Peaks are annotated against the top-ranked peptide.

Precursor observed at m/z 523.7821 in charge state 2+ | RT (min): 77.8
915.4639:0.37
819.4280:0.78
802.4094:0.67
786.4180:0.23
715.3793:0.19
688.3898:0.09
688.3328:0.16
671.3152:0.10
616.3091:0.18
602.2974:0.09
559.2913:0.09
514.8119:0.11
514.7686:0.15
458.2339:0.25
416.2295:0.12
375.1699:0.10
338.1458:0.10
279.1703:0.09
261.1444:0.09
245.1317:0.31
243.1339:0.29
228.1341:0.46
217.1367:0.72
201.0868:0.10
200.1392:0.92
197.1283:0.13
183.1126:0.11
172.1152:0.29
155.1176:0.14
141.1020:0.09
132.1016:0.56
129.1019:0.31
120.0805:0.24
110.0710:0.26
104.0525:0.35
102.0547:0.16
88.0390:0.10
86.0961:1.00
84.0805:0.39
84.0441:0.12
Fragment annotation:
* 84.0441 = immonium E-H2O
* 84.0805 = immonium K-NH3
* 86.0961 = immonium L/I
* 88.0390 = immonium D
* 102.0547 = immonium E
* 104.0525 = immonium M
* 132.1016 = y1
* 200.1392 = a2
* 201.0868 = internal AE
* 217.1367 = internal IM-CO
* 228.1341 = b2
* 243.1339 = y2-H2O
* 245.1317 = internal IM
* 261.1444 = y2
* 375.1699 = internal MKD
* 458.2339 = b8²⁺
* 602.2974 = b5
* 688.3898 = y6
* 715.3793 = b6
* 786.4180 = b7
* 802.4094 = y7-NH3
* 819.4280 = y7
* 915.4639 = b8
Likeliest peptide: NIMKDIAEL
Chance of being right: 99%
Alternative assignments: none
Modifications: none; Molecular formula: C45H79N11O15S; Matched intensity: 76%; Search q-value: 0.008; Residues the ladder does not order: N1-I2, K4-D5

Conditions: The origin of the sample is Homo sapiens. Undigested sample; no protease applied. These are HCD spectra acquired on Orbitrap Fusion.